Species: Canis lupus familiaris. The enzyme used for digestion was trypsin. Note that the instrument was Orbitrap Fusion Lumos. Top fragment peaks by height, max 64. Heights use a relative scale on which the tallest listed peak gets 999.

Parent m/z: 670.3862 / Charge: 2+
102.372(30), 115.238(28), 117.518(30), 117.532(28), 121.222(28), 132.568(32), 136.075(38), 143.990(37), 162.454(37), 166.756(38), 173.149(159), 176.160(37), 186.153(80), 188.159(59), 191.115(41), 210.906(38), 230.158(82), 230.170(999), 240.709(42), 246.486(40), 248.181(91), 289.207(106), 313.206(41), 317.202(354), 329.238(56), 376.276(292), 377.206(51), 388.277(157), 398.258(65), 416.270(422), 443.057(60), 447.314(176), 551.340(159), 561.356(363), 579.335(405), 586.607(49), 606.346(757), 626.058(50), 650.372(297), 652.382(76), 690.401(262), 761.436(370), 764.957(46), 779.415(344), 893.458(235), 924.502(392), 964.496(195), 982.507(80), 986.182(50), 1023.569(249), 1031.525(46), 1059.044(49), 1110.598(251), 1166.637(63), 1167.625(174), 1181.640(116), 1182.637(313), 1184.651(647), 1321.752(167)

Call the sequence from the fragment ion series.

Taking the precursor at m/z 670.3862 with its charge of 2+, we get a neutral mass of 1338.758 Da.

We read the y series from the C-terminus, starting from water plus a proton (19.018):
y1 376.276: +357.258 = K(+229.16)
y2 447.314: +71.038 = A
y3 561.356: +114.042 = N
y4 690.401: +129.045 = E
y5 761.436: +71.035 = A
y6 924.502: +163.066 = Y
y7 1023.569: +99.067 = V
MH+ minus the last y ion: 316.20 = S with the terminal +229.16

b ladder as read from the N-terminus, with a proton (1.007) as the base:
b1 317.202: +316.195 = S with the terminal +229.16
b2 416.270: +99.068 = V
b3 579.335: +163.065 = Y
b4 650.372: +71.037 = A
b5 779.415: +129.043 = E
b6 893.458: +114.043 = N
b7 964.496: +71.038 = A
Interval from the last b ion to the full peptide (MH+ less H2O): 357.26 = K(+229.16)

Result: (tmt)-SVYAENAK(tmt), 1338.755 Da (calculated).

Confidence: secure, 99%
Marked peaks:
  376.276 y1
  447.314 y2
  561.356 y3
  690.401 y4
  761.436 y5
  924.502 y6
  1023.569 y7
  317.202 b1
  416.270 b2
  579.335 b3
  650.372 b4
  779.415 b5
  893.458 b6
  964.496 b7
  398.258 b2-18
  289.207 a1
  388.277 a2
  551.340 a3
  136.075 immonium Y
  230.170 tag ion